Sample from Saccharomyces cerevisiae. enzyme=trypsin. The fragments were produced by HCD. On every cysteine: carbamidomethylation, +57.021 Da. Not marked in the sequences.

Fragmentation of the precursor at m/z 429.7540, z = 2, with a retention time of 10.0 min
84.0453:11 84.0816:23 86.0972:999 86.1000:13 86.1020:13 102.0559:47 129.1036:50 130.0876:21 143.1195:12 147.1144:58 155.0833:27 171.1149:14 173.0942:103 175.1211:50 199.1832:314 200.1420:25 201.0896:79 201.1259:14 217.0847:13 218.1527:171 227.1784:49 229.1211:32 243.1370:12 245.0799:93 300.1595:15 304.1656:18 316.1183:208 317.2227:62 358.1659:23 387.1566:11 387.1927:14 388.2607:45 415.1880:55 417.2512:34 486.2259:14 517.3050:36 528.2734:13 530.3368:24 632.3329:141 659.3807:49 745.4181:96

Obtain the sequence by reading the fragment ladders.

Precursor m/z = 429.7540, charge = 2+, neutral mass = 857.493 Da.

Reading the y ions from the C-terminus, with water plus a proton (19.018) as the start:
y1 147.1144: +128.0966 = K
y2 218.1527: +71.0383 = A
y3 317.2227: +99.0700 = V
y4 388.2607: +71.0380 = A
y5 517.3050: +129.0443 = E
y6 632.3329: +115.0279 = D
y7 745.4181: +113.0852 = L/I
Going from the last y ion to the whole peptide (MH+): 113.08 = L/I

The peptide that matches is ILDEAVAK, with a calculated mass of 857.486 Da. The masses do not tell L from I, so that choice is not read from the ladders.

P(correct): 99%
Peaks accounted for:
84.0453 immonium E-H2O
84.0816 immonium K-NH3
86.0972 immonium L/I
102.0559 immonium E
129.1036 y1-H2O
130.0876 y1-NH3
143.1195 internal AV-CO
147.1144 y1
171.1149 internal AV
173.0942 internal EA-CO
199.1832 a2
200.1420 y2-H2O
201.0896 internal EA
201.1259 y2-NH3
217.0847 internal DE-CO
218.1527 y2
227.1784 b2
229.1211 internal LD
245.0799 internal DE
300.1595 internal EAV
316.1183 internal DEA
317.2227 y3
358.1659 internal LDE
388.2607 y4
415.1880 internal DEAV
517.3050 y5
632.3329 y6
745.4181 y7